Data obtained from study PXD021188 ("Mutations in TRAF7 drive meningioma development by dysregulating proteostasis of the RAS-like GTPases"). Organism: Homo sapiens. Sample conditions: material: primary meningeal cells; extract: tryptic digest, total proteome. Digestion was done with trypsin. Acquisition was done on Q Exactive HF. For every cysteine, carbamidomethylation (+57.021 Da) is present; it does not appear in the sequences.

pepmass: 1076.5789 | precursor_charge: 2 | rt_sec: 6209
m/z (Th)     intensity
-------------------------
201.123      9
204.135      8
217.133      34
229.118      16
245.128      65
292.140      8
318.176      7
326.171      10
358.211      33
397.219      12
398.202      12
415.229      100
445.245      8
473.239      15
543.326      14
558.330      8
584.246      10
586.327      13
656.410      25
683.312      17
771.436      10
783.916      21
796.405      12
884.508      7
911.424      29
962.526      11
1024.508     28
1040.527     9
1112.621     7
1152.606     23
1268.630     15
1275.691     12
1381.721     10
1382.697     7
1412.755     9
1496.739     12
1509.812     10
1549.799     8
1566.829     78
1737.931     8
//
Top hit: VEPFLPGHYEVLDLKPNGK
P(correct): 0.99
Molecular formula: C101H154N24O28; Monoisotopic mass: 2151.1364 Da; Mass error: +3.2 ppm; Intensity explained: 87%; Protein match: Asparagine synthetase [glutamine-hydrolyzing] (ASNS, P08243); Organism: Homo sapiens; Observed mass: 2151.143 Da; Residues whose order the peaks leave open: V1-E2, P6-G7, E10-V11, G18-K19
Identified fragments: {"204.14": "y2", "318.18": "y3", "415.23": "y4", "543.33": "y5", "656.41": "y6", "771.44": "y7", "884.51": "y8", "1112.62": "y10", "1275.69": "y11", "1412.76": "y12", "1566.83": "y14", "783.92": "y14++", "962.53": "y17++", "229.12": "b2", "326.17": "b3", "473.24": "b4", "586.33": "b5", "1040.53": "b9", "1268.63": "b11", "1381.72": "b12", "1496.74": "b13", "1737.93": "b15", "397.22": "y4-H2O", "398.20": "y4-NH3", "1549.80": "y14-NH3", "796.41": "b14-H2O++", "201.12": "a2", "445.25": "a4", "558.33": "a5", "217.13": "int PF-CO", "245.13": "int PF", "292.14": "int PGH", "358.21": "int PFL", "584.25": "int PGHYE", "683.31": "int PGHYEV"}